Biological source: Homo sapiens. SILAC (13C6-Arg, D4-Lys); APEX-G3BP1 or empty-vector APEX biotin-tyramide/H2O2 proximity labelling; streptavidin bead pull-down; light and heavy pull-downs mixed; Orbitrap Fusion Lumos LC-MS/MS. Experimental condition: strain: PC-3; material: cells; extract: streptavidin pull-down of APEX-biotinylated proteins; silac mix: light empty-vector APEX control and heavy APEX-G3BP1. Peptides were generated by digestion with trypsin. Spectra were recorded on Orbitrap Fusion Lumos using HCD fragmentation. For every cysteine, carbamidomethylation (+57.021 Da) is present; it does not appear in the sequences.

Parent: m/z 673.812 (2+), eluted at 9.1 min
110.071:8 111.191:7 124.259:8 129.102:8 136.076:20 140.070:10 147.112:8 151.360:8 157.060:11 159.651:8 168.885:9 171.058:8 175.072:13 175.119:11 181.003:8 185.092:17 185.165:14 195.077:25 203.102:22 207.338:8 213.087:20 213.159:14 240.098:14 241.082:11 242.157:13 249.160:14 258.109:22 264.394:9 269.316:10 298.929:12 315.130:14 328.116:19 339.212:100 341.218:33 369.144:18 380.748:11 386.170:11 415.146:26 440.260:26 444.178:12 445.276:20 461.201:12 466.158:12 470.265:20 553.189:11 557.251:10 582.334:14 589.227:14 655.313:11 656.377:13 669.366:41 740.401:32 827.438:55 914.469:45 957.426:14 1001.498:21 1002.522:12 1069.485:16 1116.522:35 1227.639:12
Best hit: ETDSSSASAATPSK(+8.01), 99%
Mods: a heavy SILAC label on K14; Elemental formula: C46[13C]6H87N13[15N]2O26; Calculated mass: 1345.6089 Da; Matched intensity: 48%; Source protein: Ubiquitin carboxyl-terminal hydrolase 14 (USP14, P54578)
Ions assigned:
- internal SS-H2O, 157.060
- internal SS, 175.072
- internal PS, 185.092
- a2, 203.102
- b2-H2O, 213.087
- y2, 242.157
- b3-H2O, 328.116
- y3, 339.212
- b4-H2O, 415.146
- y4, 440.260
- y6, 582.334
- y7, 669.366
- y8, 740.401
- y9, 827.438
- y10, 914.469
- y11, 1001.498
- y12, 1116.522